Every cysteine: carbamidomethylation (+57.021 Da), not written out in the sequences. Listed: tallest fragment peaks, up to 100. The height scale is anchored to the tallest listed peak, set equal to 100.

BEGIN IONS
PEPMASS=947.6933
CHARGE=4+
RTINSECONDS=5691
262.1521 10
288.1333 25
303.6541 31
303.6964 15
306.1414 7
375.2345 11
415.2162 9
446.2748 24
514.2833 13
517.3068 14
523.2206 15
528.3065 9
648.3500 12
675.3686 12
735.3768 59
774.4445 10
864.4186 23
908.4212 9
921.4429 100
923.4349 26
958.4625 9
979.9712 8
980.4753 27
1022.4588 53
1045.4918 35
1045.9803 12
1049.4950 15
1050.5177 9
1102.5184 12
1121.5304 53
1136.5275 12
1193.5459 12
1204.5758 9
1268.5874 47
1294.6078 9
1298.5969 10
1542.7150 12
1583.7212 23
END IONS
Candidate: GTFIEPNEIKEYHASEIMIMCTGSQGESMAALSR (very likely, 90%)
Modifications: only the fixed ones | Chemical formula: C160H255N43O55S4 | Theoretical neutral mass: 3786.7362 Da | Precursor error: +2.1 ppm | Bond coverage: 16 of 33 | Organism: Streptococcus mutans | Residues the ladder does not order: G1-F3, I4-E16, I19-C21, S33-R34
Labelled peaks: 262.1521 (y2) | 288.1333 (b3-H2O) | 306.1414 (b3) | 375.2345 (y3) | 446.2748 (y4) | 517.3068 (y5) | 648.3500 (y6) | 735.3768 (y7) | 864.4186 (y8) | 921.4429 (y9) | 923.4349 (b16++) | 979.9712 (b17++) | 1045.4918 (b18++) | 1049.4950 (y10) | 1136.5275 (y11) | 1193.5459 (y12) | 1294.6078 (y13)

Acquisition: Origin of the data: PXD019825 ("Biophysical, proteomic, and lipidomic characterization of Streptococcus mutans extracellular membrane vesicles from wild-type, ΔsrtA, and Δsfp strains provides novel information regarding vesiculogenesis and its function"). The biological source of the sample is Streptococcus mutans serotype C. Protease for the digest: trypsin. Note that the instrument was Q Exactive HF.